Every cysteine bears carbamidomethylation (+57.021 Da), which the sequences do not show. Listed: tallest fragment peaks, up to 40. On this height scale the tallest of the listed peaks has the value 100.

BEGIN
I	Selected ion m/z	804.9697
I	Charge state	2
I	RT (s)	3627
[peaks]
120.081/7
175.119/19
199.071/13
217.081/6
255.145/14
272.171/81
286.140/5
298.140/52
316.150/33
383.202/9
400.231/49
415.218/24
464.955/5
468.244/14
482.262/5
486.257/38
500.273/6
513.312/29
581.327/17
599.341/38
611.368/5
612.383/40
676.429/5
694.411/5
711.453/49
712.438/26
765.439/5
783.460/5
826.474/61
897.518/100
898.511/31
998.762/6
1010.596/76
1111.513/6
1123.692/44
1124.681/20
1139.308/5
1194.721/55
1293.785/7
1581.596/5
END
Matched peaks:
175.12: y1+
272.17: y2+
400.23: y3+
513.31: y4+
612.38: y5+
711.45: y6+
826.47: y7+
897.52: y8+
1010.60: y9+
1123.69: y10+
1194.72: y11+
1293.79: y12+
217.08: b2+
316.15: b3+
415.22: b4+
486.26: b5+
599.34: b6+
783.46: b8+
255.15: y2-NH3+
383.20: y3-NH3+
199.07: b2-H2O+
298.14: b3-H2O+
468.24: b5-H2O+
581.33: b6-H2O+
694.41: b7-H2O+
765.44: b8-H2O+
286.14: internal ADV
Candidates:
* DTVVALLADVVLQPR (0.99)
Molecular formula: C72H125N19O22
Mass error: +0.1 ppm
Explained intensity: 87%
Protein: Mitochondrial-processing peptidase subunit alpha (PMPCA, Q10713)
Residues: 161-175
Taxon: Homo sapiens
Residues whose order the peaks leave open: D1-T2

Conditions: Biological source: Homo sapiens. Fragmentation was done with HCD.